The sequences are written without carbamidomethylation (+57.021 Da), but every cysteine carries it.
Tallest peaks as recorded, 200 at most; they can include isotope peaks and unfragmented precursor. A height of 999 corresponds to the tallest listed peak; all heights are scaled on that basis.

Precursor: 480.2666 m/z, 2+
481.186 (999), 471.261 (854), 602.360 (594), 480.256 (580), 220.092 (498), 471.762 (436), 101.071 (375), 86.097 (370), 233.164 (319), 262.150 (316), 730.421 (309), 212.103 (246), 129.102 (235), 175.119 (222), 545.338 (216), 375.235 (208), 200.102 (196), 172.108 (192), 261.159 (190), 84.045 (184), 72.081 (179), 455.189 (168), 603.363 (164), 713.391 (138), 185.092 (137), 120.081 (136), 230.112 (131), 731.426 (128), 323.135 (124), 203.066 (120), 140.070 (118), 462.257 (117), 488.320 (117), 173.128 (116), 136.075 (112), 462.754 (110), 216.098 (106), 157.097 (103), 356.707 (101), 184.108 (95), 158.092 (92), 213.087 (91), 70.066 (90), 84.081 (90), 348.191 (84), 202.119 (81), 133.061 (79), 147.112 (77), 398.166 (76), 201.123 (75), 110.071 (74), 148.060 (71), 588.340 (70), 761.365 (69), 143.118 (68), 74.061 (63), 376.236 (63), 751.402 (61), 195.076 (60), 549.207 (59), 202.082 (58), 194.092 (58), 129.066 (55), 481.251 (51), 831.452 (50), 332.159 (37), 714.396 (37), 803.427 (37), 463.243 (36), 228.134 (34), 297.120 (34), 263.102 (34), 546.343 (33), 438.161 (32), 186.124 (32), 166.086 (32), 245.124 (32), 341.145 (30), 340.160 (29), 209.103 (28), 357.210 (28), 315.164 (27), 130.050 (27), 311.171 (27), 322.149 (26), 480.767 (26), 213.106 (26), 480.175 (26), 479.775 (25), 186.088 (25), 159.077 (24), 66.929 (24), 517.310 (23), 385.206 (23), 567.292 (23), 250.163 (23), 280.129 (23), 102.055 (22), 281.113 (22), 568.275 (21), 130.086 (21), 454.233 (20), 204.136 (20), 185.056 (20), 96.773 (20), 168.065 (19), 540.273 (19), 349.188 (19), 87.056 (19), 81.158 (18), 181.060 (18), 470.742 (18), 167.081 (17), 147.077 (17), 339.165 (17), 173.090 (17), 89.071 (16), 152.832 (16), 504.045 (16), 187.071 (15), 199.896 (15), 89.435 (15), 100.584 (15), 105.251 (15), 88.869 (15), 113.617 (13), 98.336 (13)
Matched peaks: {"175.119": "y1", "262.150": "y2", "375.235": "y3", "488.320": "y4", "545.338": "y5", "602.360": "y6", "730.421": "y7", "831.452": "y8", "230.112": "b2", "158.092": "y1-17", "245.124": "y2-17", "713.391": "y7-17", "356.707": "y7-18^2", "212.103": "b2-18", "213.087": "b2-17", "340.160": "b3-18", "341.145": "b3-17", "398.166": "b4-17", "455.189": "b5-17", "567.292": "b6-18", "568.275": "b6-17", "101.071": "a1", "202.119": "a2", "471.261": "precursor-18^2", "173.128": "internal IS-28", "186.088": "internal QG", "201.123": "internal IS", "228.134": "internal GGL", "74.061": "imm(T)", "84.045": "imm(Q-17)", "86.097": "imm(L/I)", "213.106": "b2-18 iso1", "357.210": "y7-18^2 iso1", "376.236": "y3 iso1", "471.762": "precursor-18^2 iso1", "546.343": "y5 iso1", "603.363": "y6 iso1", "714.396": "y7-17 iso1", "731.426": "y7 iso1"}
Candidate: QTQGGLISR, probability 99%
Elemental formula: C39H70N14O14
Precursor mass error: -1.0 ppm
Explained intensity: 47%
Bonds covered: 8 of 8
Measured neutral mass: 958.519 Da
Specificity: one end was not made by the enzyme
Stretches of unproven order: none

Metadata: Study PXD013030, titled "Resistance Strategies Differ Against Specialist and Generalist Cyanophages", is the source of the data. Recorded for this sample: organism: Synechococcus; treatment: cyanophage infection. Proteins were digested with trypsin. Acquired on Q Exactive with HCD.